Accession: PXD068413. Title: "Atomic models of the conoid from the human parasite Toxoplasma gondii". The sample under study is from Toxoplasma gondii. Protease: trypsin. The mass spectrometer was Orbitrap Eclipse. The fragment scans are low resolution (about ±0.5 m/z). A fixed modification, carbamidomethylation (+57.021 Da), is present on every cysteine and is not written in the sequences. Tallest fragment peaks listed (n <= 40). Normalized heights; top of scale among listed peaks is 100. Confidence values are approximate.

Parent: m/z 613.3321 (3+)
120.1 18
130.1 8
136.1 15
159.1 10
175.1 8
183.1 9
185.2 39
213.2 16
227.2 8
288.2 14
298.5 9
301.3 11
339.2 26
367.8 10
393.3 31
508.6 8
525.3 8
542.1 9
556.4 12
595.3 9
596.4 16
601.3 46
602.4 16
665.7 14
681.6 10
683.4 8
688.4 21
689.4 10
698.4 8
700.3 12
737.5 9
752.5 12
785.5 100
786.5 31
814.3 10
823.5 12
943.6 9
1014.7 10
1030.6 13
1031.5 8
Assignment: LVPLQWASSAPSPSELR (very high, 99%)
Theoretical neutral mass: 1836.9734 Da; Share of listed intensity explained: 62%; Bonds covered: 9 of 16; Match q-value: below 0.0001; Taxon: Toxoplasma gondii; Measured neutral mass: 1836.974 Da
Fragment assignments: 175.1 is y1; 288.2 is y2; 601.3 is y5; 301.3 is y5^2; 688.4 is y6; 785.5 is y7; 393.3 is y7^2; 943.6 is y9; 1030.6 is y10; 213.2 is b2; 737.5 is b6; 823.5 is b16-H2O^2; 185.2 is a2; 159.1 is imm(W); 602.4 is y5 iso1; 689.4 is y6 iso1; 786.5 is y7 iso1; 1031.5 is y10 iso1